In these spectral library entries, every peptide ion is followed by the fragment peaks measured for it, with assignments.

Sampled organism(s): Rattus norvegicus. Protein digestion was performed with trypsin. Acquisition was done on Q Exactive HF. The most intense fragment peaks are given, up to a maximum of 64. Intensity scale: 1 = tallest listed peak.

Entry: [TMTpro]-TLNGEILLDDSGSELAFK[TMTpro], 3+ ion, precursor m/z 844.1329
110.071 [0.293],
120.081 [0.243] [immonium F],
136.076 [0.082],
159.092 [0.058],
175.119 [0.068],
230.170 [0.140],
233.180 [0.053],
305.215 [0.134] [cleaved tag],
323.225 [0.077],
358.176 [0.054],
388.289 [0.078],
406.262 [0.073] [b1],
418.299 [0.054],
451.320 [0.570] [y1],
519.346 [0.065] [b2],
538.352 [0.070],
566.347 [0.049],
598.389 [0.604] [y2],
631.411 [0.055],
633.390 [0.111] [b3],
639.400 [0.074],
669.426 [0.443] [y3],
690.412 [0.114] [b4],
707.372 [0.095],
732.422 [0.064],
744.388 [0.064],
782.510 [0.205] [y4],
786.468 [0.075],
813.410 [0.054],
819.453 [1.000] [b5],
877.495 [0.046],
887.513 [0.046],
904.543 [0.069] [a6],
911.553 [0.057] [y5],
932.539 [0.930] [b6],
932.987 [0.055],
998.586 [0.046] [y6],
1001.560 [0.068],
1045.622 [0.650] [b7],
1048.598 [0.066],
1055.606 [0.050] [y7],
1073.564 [0.052],
1114.646 [0.059],
1158.706 [0.214] [b8],
1161.681 [0.052],
1202.589 [0.052],
1222.637 [0.065],
1273.734 [0.100] [b9],
1303.696 [0.055],
1377.755 [0.241],
1388.761 [0.054] [b10],
1402.746 [0.048],
1432.739 [0.084],
1477.799 [0.045],
1506.797 [0.517],
1603.850 [0.232],
1678.859 [0.052],
1835.969 [0.087],
1976.050 [0.097],
2114.108 [0.067],
3062.597 [0.056],
3212.693 [0.074],
3215.710 [0.056],
3218.713 [0.069]
Match probability: 0.99

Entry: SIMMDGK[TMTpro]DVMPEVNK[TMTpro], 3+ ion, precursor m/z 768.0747
173.128 [0.282] [a2],
187.090 [0.030],
199.108 [0.093] [int PE-CO],
201.123 [0.232] [b2],
227.103 [0.184] [int PE],
227.175 [0.022],
230.170 [0.061],
235.093 [0.053] [int MM-CO],
263.088 [0.041] [int MM],
287.142 [0.047],
305.214 [0.085] [cleaved tag],
314.153 [0.023] [b3-H2O],
326.171 [0.056] [int PEV],
332.164 [0.118] [b3],
358.143 [0.037] [int MPE],
378.115 [0.058] [int MMD],
388.288 [0.127],
451.320 [0.187] [y1],
490.331 [0.038] [int GK[TMTpro]],
548.336 [0.048] [y2-NH3],
565.363 [0.372] [y2],
588.379 [0.043],
604.362 [0.021],
605.358 [0.219] [int DGK[TMTpro]],
647.404 [0.030] [y3-NH3],
661.363 [0.024],
664.431 [0.313] [y3],
676.432 [0.034],
704.426 [0.075] [int GK[TMTpro]DV],
717.446 [0.040],
720.385 [0.294] [int DGK[TMTpro]D],
736.402 [0.092] [int MDGK[TMTpro]],
775.461 [0.041] [y4-H2O],
791.458 [0.078],
793.474 [0.128] [y4],
819.453 [0.108],
833.414 [0.024],
835.468 [0.059],
851.425 [0.239],
854.505 [0.025],
867.441 [0.069],
873.499 [0.063] [y5-NH3],
889.440 [0.022],
890.526 [1.000] [y5],
922.499 [0.073],
950.493 [0.150],
964.453 [0.027],
982.465 [0.216],
1021.567 [0.220] [y6],
1037.524 [0.028],
1050.533 [0.022] [b7-NH3],
1053.539 [0.060],
1067.555 [0.028] [b7],
1081.534 [0.115],
1164.571 [0.026] [b8-H2O],
1182.581 [0.213] [b8],
1212.573 [0.037],
1253.656 [0.049] [a9],
1281.651 [0.114] [b9],
1412.692 [0.070] [b10],
1724.987 [0.046] [y10],
1840.012 [0.036] [y11],
1971.051 [0.025] [y12],
2302.196 [0.024] [precursor]
Match probability: 0.99

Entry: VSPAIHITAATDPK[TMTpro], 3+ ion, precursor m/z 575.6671
110.071 [0.140] [immonium H],
120.081 [0.017],
141.102 [0.024],
155.081 [0.016],
159.113 [0.119] [a2],
169.097 [0.033] [b2-H2O],
185.092 [0.027] [int SP],
187.108 [0.069] [b2],
217.082 [0.023] [int TD],
223.155 [0.038] [int IH-CO],
230.170 [0.029],
251.150 [0.067] [int IH],
256.130 [0.014] [int SPA],
270.108 [0.016],
274.189 [0.019],
282.181 [0.014] [int PAI],
305.214 [0.035] [cleaved tag],
322.189 [0.015] [int AIH],
323.225 [0.064],
350.182 [0.019],
388.288 [0.035],
391.245 [0.052],
419.240 [0.091] [int PAIH],
450.317 [0.015],
451.320 [0.310] [y1],
494.272 [0.016],
504.329 [0.027],
506.272 [0.018],
532.323 [0.067] [int PAIHI],
547.370 [0.033],
548.373 [1.000] [y2],
577.346 [0.017] [a6],
605.340 [0.046] [b6],
607.356 [0.014],
615.361 [0.051],
619.322 [0.023],
619.359 [0.015],
628.363 [0.025],
633.372 [0.068] [int PAIHIT],
663.400 [0.058] [y3],
686.398 [0.068],
704.409 [0.118],
710.347 [0.033],
718.425 [0.031] [b7],
764.448 [0.026] [y4],
773.429 [0.013],
775.446 [0.097],
778.442 [0.018],
791.440 [0.020],
819.473 [0.015] [b8],
835.485 [0.016] [y5],
839.478 [0.021],
858.483 [0.061],
862.475 [0.020],
872.500 [0.017] [b9-H2O],
890.509 [0.018] [b9],
915.432 [0.022],
961.548 [0.026] [b10],
973.510 [0.036],
991.522 [0.066],
1007.569 [0.032] [y7],
1081.529 [0.020],
1140.597 [0.041],
1177.621 [0.014] [b12]
Match probability: 0.99